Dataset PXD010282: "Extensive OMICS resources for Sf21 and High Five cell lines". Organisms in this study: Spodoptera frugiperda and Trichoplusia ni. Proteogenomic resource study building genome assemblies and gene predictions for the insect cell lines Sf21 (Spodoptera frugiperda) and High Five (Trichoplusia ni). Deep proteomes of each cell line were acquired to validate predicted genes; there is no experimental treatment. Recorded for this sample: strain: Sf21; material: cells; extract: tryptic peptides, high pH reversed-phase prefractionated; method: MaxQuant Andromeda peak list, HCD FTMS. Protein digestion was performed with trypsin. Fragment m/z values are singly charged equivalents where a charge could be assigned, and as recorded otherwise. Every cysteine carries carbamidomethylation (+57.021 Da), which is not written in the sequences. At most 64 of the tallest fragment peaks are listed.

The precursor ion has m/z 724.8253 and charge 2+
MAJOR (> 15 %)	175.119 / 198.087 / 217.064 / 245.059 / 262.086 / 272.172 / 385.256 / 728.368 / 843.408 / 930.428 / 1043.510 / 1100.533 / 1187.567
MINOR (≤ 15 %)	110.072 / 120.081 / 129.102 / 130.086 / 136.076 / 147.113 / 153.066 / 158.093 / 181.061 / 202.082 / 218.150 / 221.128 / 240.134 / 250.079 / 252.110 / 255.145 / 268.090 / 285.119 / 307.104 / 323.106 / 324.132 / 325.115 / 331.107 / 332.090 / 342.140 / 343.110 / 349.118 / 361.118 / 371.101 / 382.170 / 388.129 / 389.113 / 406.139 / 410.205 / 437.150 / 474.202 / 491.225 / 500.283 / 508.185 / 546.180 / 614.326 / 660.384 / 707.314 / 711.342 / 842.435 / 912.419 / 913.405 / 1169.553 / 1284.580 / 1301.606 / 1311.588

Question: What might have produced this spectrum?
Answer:
#1 M[Oxidation]NSGISDNNDLPR 99%

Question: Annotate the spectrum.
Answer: 158.093 y1-NH3 | 175.119 y1 | 198.087 b2-CH4SO | 202.082 int NS | 245.059 b2-NH3 | 255.145 y2-NH3 | 262.086 b2 | 272.172 y2 | 285.119 b3-CH4SO | 331.107 b3-H2O | 332.090 b3-NH3 | 342.140 b4-CH4SO | 349.118 b3 | 385.256 y3 | 388.129 b4-H2O | 389.113 b4-NH3 | 406.139 b4 | 500.283 y4 | 614.326 y5 | 711.342 y6-NH3 | 728.368 y6 | 912.419 y8-H2O | 913.405 y8-NH3 | 930.428 y8 | 1043.510 y9 | 1100.533 y10 | 1169.553 y11-H2O | 1187.567 y11 | 1284.580 y12-NH3 | 1301.606 y12

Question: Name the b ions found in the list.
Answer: b2, b3 and b4.

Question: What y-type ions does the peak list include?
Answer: y1, y2, y3, y4, y5, y6, y8, y9, y10, y11 and y12.

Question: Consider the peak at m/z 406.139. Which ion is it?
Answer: m/z 406.139 is labelled b4, which refers to the first 4 residues (MNSG), charge 1+.